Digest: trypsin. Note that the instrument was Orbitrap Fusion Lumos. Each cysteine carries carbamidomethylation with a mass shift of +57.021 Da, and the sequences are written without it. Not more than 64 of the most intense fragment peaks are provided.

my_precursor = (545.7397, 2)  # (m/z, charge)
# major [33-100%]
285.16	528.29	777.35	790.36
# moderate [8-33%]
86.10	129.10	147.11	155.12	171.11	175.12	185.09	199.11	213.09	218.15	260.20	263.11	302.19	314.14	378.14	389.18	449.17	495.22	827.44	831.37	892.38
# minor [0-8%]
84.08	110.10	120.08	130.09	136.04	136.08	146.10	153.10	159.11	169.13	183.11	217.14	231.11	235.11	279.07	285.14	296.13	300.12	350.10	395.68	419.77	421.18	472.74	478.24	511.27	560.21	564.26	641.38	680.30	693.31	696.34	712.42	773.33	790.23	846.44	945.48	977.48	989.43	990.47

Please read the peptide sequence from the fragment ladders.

The precursor m/z of 545.7397 at charge 2+ translates to a neutral mass of 1089.465 Da.

y series, read from the C-terminus, starting from water plus a proton (19.018):
y1 147.11: +128.09 = K
y2 218.15: +71.04 = A
y4 478.24: +260.09 = a gap, perhaps E + M
y6 680.30: +202.06 = a gap, perhaps A + M, or D + S
y7 777.35: +97.05 = P
y8 892.38: +115.03 = D
y9 989.43: +97.05 = P
Subtracting the last y ion from MH+: 101.04 = T

The b ions, taken from the N-terminus, build up from a proton (1.007):
b2 199.11: +198.10 = a gap, perhaps P + T
b3 314.14: +115.03 = D

That gives TPDP[202.06 Da][260.09 Da]AK; these steps do not settle the rest.

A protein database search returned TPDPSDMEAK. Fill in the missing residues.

202.06 Da is SD, whose residues add up to 202.059.
260.09 Da is ME, whose residues add up to 260.083.
Total: 1089.465 Da calculated, 1089.465 Da from the precursor.

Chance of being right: 99%
Peak labels:
777.35	y7
129.10	y1-H2O
495.22	y9^2+
147.11	y1
892.38	y8
314.14	b3
171.11	a2
389.18	y7^2+
199.11	b2
218.15	y2
84.08	imm. K-NH3
680.30	y6
130.09	y1-NH3
478.24	y4
560.21	int(PSDME)
300.12	int(DPS)
989.43	y9
296.13	b3-H2O